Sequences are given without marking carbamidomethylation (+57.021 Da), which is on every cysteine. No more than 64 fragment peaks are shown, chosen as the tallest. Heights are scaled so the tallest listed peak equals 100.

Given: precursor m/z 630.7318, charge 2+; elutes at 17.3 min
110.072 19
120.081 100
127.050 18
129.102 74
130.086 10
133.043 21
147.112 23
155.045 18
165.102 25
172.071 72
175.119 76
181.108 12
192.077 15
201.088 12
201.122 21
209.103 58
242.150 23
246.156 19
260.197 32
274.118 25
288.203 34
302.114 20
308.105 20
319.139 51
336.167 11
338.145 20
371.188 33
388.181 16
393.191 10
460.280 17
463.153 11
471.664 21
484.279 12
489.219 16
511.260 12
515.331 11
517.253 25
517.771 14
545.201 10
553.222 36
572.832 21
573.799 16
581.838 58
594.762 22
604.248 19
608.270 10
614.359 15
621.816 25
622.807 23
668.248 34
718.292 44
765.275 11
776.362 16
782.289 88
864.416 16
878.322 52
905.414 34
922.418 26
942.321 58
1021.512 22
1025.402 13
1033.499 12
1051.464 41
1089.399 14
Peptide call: GNFCNDCM[+15.9949]AR [very high]
Modifications: oxidation on M8
Formula: C47H73N17O18S3
Matched intensity: 44%
Cleavages seen: 8 of 9
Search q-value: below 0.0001
Protein match: Uncharacterized protein (100122772, A0A7M7GDH0)
Species: Nasonia vitripennis
Precursor neutral mass: 1259.449 Da
Order not shown by the fragments: G1-N2
Assigned peaks:
mz,ion
175.119,y1+
246.156,y2+
393.191,y3+
553.222,y4+
668.248,y5+
782.289,y6+
942.321,y7+
471.664,y7++
1089.399,y8+
545.201,y8++
172.071,b2+
319.139,b3+
604.248,y5-CH4SO+
718.292,y6-CH4SO+
878.322,y7-CH4SO+
463.153,y7-NH3++
155.045,b2-NH3+
302.114,b3-NH3+
120.081,immonium F
133.043,immonium C(cam)

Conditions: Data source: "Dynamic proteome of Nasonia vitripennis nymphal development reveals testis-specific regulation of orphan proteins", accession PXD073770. The sample comes from Nasonia vitripennis. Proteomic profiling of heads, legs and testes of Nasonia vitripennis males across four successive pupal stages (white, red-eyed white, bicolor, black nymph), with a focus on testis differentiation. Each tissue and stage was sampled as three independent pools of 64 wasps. The digest was prepared with trypsin. These spectra were measured on Q Exactive HF.